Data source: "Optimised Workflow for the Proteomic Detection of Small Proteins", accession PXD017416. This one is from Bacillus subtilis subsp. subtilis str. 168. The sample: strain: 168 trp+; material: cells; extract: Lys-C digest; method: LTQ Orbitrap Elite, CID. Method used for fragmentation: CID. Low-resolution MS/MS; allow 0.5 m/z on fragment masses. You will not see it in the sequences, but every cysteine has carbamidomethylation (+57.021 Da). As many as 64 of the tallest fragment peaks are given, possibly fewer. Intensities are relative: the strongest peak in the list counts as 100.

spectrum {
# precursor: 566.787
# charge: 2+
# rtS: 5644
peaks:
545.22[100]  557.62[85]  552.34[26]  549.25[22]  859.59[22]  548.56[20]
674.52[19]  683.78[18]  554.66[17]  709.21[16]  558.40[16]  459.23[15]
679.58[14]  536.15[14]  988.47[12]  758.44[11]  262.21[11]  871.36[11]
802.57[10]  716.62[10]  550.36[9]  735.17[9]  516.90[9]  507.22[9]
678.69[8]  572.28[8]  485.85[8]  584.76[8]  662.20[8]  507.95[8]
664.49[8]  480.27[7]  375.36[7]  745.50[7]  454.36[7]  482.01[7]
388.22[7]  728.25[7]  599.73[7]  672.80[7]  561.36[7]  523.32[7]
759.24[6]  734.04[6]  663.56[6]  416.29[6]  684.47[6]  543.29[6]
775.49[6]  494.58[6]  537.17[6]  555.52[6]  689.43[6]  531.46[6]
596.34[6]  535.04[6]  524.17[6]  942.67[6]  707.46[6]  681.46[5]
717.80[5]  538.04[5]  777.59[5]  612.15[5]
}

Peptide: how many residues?
10 residues.

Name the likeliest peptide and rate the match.
  [+43.0058]-TEGGAIWLDK | 0.90

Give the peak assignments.
262.21 y2, 375.36 y3, 388.22 b4, 459.23 b5, 543.29 y4-H2O, 557.62 precursor-H2O 2+, 561.36 y4, 572.28 b6, 674.52 y5, 745.50 y6, 758.44 b7, 759.24 b7 isotope, 802.57 y7, 859.59 y8, 871.36 b8, 988.47 y9

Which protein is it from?
Tyrosine--tRNA ligase 1 (tyrS1, P22326), residues 236 to 245.

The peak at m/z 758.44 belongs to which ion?
The ion at m/z 758.44 is b7, corresponding to the first 7 residues (TEGGAIW), charge 1+.